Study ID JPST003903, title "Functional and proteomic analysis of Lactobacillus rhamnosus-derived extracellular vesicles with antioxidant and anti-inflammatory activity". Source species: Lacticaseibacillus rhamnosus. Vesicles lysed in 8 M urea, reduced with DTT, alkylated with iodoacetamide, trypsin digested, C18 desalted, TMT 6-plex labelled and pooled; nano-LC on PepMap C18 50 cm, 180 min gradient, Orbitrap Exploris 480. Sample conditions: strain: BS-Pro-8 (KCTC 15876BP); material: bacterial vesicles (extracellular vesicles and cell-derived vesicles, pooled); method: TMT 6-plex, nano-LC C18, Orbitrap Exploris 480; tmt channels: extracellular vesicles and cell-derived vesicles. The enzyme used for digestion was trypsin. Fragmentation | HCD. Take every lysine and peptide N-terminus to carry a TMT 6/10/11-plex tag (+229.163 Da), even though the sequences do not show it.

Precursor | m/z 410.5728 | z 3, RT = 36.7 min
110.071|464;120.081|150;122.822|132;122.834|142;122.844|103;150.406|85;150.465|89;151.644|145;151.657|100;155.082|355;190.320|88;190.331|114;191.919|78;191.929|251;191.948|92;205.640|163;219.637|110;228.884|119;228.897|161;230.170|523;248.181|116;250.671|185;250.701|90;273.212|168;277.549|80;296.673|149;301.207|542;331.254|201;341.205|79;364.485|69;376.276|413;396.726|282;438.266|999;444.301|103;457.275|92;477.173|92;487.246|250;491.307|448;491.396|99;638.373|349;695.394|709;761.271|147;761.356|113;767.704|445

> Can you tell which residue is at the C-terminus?
K = lysine.

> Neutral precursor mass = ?
Taking the proton mass 1.00728 off the m/z and then multiplying by 3 gives 1228.697 Da.

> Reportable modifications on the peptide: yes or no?
None to report.

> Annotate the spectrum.
mz,ion
376.276,y1 +K
491.307,y2 +D
638.373,y3 +F
695.394,y4 +G
396.726,y5(2+) +P
301.207,b1 +A
438.266,b2 +H
219.637,b2(2+)
296.673,b4(2+) +PG
273.212,a1
155.082,int. PG
110.071,imm. H
120.081,imm. F
230.170,whole tag

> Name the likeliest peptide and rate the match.
1. AHPGFDK, probability 0.99

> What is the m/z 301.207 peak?
The signal at m/z 301.207 corresponds to b1, namely the first residue (A), charge 1+.

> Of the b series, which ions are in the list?
b1, b2 and b4.

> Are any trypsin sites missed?
It has none.

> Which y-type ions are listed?
y1, y2, y3, y4 and y5.